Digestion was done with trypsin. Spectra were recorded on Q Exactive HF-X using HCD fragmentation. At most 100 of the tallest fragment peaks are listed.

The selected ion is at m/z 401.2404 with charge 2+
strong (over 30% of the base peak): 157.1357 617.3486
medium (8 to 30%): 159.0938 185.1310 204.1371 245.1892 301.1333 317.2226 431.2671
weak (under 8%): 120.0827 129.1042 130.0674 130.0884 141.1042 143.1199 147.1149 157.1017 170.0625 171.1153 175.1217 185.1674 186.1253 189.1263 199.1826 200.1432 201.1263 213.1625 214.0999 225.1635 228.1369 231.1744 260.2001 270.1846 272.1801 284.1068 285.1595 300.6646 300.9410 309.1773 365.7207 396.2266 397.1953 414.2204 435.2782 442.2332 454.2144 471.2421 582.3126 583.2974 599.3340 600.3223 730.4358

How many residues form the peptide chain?
Residues: 7.

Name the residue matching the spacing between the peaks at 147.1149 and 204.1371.
The observed gap, 57.0222, agrees with the residue mass of glycine (G), 57.0215.

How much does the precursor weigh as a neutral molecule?
800.466 Da, which is the difference m/z − 1.00728 multiplied by 2.

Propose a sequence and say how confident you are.
AIWNLGK
Match probability: 0.99

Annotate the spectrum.
y1-H2O (129.1042) | y1-NH3 (130.0884) | internal LG-CO (143.1199) | y1 (147.1149) | a2 (157.1357) | immonium W (159.0938) | internal LG (171.1153) | b2 (185.1310) | y2-H2O (186.1253) | internal NL-CO (200.1432) | y2 (204.1371) | internal NL (228.1369) | internal NLG (285.1595) | y5-NH3(2+) (300.6646) | internal WN (301.1333) | y5(2+) (309.1773) | y3 (317.2226) | y6(2+) (365.7207) | internal IWN (414.2204) | y4 (431.2671) | internal WNLG (471.2421) | y5-NH3 (600.3223) | y5 (617.3486) | y6 (730.4358)

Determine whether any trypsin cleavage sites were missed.
No, none.

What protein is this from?
L-cystine uptake protein TcyP (CKN69_05970, A0A4R9CJ90, Carnobacterium divergens), residues 257 to 263 (not unique: other genes encoding it, 1).